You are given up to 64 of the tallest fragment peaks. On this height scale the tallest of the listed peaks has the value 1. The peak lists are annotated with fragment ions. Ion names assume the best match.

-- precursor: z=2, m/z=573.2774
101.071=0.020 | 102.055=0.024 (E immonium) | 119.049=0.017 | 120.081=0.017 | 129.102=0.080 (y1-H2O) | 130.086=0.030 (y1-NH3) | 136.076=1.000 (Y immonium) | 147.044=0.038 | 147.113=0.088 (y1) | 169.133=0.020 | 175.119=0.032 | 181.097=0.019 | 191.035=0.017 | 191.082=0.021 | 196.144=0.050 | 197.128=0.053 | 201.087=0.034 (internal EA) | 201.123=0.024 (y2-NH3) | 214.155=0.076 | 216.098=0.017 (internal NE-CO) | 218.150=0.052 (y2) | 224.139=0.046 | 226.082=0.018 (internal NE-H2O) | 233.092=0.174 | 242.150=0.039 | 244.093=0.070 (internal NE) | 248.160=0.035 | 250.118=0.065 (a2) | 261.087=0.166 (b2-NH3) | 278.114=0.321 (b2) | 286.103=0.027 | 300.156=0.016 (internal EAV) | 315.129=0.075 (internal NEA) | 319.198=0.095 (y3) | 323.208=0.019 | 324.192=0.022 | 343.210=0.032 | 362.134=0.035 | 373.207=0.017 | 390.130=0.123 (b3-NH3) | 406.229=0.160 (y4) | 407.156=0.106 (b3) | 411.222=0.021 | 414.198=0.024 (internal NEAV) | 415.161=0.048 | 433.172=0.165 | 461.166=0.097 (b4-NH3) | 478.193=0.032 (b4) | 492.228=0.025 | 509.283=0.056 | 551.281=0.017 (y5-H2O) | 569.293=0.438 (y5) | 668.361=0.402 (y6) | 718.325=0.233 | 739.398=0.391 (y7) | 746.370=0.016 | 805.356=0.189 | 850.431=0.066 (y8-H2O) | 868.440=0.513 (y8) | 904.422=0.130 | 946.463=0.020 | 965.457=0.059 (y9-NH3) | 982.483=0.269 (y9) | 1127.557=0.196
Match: YNEAVYSTAK
Posterior probability: 99%
Elemental formula: C51H76N12O18; Bonds covered: 9 of 9; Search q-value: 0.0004; Order not shown by the fragments: none

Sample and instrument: Origin (species): Nicotiana benthamiana. Sample details: material: leaf nuclear fractions and isolated Cajal bodies; extract: fluorescence-activated sorted nuclei and particles, crosslink reversed; method: label-free, Orbitrap Exploris 480, top20 HCD; pooled peak list. Proteins were subjected to digestion with trypsin. Note that fragments of known charge are reported as if singly charged.